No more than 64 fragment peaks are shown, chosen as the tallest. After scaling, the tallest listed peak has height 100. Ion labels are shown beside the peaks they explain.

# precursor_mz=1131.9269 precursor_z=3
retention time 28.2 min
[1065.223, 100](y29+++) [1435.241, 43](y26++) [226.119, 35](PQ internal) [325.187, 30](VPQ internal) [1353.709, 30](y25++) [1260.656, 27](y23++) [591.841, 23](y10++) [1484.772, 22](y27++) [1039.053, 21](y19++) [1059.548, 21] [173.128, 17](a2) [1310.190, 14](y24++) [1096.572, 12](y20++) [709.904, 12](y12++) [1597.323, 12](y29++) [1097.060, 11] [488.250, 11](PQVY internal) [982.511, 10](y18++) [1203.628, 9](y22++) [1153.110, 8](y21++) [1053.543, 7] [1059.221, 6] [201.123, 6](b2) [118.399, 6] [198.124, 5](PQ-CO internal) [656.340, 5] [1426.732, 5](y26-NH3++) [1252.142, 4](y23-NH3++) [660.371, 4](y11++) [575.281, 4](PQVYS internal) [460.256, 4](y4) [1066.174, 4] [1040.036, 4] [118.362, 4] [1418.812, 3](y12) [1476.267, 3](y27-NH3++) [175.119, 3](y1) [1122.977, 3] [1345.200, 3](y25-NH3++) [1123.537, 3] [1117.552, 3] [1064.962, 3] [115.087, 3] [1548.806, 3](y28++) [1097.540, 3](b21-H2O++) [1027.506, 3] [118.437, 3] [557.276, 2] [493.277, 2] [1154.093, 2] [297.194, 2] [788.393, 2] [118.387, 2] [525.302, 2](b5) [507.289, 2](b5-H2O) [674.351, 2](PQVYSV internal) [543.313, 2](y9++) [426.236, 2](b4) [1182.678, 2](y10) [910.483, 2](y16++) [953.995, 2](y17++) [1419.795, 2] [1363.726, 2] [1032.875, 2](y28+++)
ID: TVPQVYSVNTIDLGSTNADVHPPFKRPVGER
Confidence: very strong
Modifications: none
Mass error: +3.3 ppm
Share of listed intensity explained: 83%
Protein match: Sialate O-acetylesterase domain-containing protein (Amuc_0454, B2UNI0)
Species: Akkermansia muciniphila
Order not fixed by the main ion series: T1-V2, T16-D19, P23-P27, V28-E30

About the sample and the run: The sample was prepared from Akkermansia muciniphila ATCC BAA-835. Experimental condition: strain: MucT (ATCC BAA-835); material: cells; medium: basal medium; treatment: vehicle control; time: 21 h. The enzyme used for digestion was trypsin. Mass spectrometer: Orbitrap Exploris 480. Fragmentation method: HCD.